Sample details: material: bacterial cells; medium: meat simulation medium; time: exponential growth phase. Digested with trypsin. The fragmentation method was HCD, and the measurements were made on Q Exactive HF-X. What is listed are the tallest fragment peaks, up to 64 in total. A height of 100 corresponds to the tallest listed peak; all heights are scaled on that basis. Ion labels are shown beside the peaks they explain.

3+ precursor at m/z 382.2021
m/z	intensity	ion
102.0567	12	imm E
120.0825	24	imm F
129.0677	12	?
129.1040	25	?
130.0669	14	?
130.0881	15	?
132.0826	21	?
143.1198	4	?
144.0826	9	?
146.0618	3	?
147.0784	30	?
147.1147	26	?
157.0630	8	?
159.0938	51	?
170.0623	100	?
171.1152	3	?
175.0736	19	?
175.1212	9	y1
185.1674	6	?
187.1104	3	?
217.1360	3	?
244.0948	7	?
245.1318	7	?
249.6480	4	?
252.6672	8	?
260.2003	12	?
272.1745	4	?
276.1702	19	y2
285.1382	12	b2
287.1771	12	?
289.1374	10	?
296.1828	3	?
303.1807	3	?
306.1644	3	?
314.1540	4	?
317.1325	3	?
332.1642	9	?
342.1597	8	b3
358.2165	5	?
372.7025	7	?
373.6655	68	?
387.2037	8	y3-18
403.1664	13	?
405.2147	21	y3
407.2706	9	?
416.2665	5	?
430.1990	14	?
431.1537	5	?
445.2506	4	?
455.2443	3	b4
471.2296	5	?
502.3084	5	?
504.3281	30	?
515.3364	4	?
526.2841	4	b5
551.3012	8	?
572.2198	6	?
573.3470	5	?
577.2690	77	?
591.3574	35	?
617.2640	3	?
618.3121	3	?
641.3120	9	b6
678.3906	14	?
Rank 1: FHGIADVETR
Confidence: strong
Theoretical neutral mass: 1143.5673 Da; Precursor error: +15.0 ppm; Cleavages seen: 8 of 9; Observed mass: 1143.584 Da; Residues the ladder does not order: F1-H2